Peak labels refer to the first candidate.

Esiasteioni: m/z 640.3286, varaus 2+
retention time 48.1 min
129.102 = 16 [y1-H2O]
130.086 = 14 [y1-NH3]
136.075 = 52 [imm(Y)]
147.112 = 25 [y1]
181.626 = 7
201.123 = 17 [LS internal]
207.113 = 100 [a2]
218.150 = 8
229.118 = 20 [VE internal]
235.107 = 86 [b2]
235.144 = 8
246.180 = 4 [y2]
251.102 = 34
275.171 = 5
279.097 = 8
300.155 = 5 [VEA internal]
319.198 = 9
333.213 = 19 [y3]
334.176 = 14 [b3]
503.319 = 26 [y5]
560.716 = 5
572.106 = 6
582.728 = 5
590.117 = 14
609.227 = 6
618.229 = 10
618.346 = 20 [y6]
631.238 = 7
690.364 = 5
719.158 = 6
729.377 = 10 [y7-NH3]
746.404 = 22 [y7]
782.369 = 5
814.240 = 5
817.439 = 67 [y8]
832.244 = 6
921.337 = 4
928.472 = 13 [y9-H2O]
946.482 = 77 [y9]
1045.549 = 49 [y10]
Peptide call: AYVEAQDGLSVK
Reliability: 0.99
Theoretical neutral mass: 1278.6456 Da
Mass error: -2.3 ppm
Share of listed intensity explained: 80%
Bonds covered: 9 of 11
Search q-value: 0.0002
Stretches of unproven order: A1-Y2, G8-L9

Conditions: The sample material stems from Arabidopsis thaliana. The sample: genotype: DCS2 overexpression (YFP tag); treatment: immunoprecipitation bait DCS2 (YFP tag). Proteolytic enzyme: trypsin. MS/MS on Orbitrap Fusion, fragmentation by HCD.